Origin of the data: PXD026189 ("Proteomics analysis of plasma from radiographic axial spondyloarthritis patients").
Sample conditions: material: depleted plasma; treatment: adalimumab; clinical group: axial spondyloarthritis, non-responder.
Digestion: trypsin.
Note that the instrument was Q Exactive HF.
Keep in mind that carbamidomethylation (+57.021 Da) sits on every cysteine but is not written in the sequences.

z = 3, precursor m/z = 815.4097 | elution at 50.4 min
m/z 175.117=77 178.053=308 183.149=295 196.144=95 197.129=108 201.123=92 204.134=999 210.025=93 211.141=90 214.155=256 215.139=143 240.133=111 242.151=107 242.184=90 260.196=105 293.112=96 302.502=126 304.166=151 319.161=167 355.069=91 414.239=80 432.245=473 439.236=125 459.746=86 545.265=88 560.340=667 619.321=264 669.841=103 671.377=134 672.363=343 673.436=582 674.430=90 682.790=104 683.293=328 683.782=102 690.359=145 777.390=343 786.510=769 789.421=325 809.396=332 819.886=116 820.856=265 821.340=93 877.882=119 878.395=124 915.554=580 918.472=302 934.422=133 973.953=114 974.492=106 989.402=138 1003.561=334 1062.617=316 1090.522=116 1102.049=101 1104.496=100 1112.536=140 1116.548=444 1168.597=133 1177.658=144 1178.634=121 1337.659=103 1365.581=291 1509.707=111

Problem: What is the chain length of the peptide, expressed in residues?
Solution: It has 21 residues.

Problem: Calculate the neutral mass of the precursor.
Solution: The neutral mass is 2443.207 Da, from (m/z − 1.00728) × 3.

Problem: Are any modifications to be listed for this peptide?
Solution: Yes: deamidation on Q14.

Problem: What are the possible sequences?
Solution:
* QLKEHAVEGDCDFQ(+0.98)LLKLDGK (0.99)

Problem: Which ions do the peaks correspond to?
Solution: 204.13 (y2), 319.16 (y3), 432.25 (y4), 560.34 (y5), 673.44 (y6), 786.51 (y7), 915.55 (y8), 1062.62 (y9), 1177.66 (y10), 1337.66 (y11), 1509.71 (y13), 819.89 (y14++), 1102.05 (y19++), 242.15 (b2), 414.24 (y4-H2O), 619.32 (b5-NH3), 690.36 (b6-NH3), 789.42 (b7-NH3), 918.47 (b8-NH3), 459.75 (b8-NH3++), 974.49 (b9-H2O), 1090.52 (b10-NH3), 545.27 (b10-H2O++), 1365.58 (b12-NH3), 682.79 (b12-H2O++), 683.29 (b12-NH3++), 820.86 (b14-H2O++), 821.34 (b14-NH3++), 877.88 (b15-NH3++), 934.42 (b16-NH3++), 1112.54 (b19-NH3++), 214.16 (a2), 809.40 (parent-H2O+++), 242.18 (LK internal)

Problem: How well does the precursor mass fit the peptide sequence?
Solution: Calc. m/z 815.4091, error +0.8 ppm.

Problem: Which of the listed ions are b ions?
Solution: b2.

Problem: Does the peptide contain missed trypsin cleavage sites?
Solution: The sequence shows 2: after K3 and K17.